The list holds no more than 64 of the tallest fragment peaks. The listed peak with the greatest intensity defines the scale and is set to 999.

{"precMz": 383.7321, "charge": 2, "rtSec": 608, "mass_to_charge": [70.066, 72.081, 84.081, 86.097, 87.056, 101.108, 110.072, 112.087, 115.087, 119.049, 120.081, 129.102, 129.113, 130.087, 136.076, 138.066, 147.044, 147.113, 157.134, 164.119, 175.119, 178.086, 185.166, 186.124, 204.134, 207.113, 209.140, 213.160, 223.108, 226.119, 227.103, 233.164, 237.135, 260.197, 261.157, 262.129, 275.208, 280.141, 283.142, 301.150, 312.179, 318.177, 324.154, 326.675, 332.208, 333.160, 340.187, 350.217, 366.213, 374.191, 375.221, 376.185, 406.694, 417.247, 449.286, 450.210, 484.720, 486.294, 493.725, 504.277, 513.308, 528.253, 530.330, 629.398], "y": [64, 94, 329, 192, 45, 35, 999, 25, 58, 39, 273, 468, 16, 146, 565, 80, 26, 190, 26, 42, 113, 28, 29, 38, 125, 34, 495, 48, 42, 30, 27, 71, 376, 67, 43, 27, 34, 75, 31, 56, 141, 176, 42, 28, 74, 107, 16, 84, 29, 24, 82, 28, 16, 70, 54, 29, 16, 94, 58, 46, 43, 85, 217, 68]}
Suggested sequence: HVLVNGK (99%)
Modified residues: none; Molecular formula: C34H59N11O9; Precursor error: -0.1 ppm; Intensity explained: 64%; Backbone bonds with an ion: 6 of 6; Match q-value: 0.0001; Neutral mass: 765.450 Da
Explained peaks: 72.08 imm. V; 84.08 imm. K-NH3; 86.10 imm. L/I; 87.06 imm. N; 101.11 imm. K; 110.07 imm. H; 129.10 y1-H2O; 130.09 y1-NH3; 147.11 y1; 185.17 internal VL-CO; 186.12 y2-H2O; 204.13 y2; 209.14 a2; 213.16 internal VL; 237.14 b2; 301.15 y3-NH3; 318.18 y3; 332.21 b3-H2O; 350.22 b3; 375.22 precursor-NH3 2+; 417.25 y4; 449.29 b4; 513.31 y5-NH3; 530.33 y5; 629.40 y6

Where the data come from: The peptides come from proteins digested with trypsin.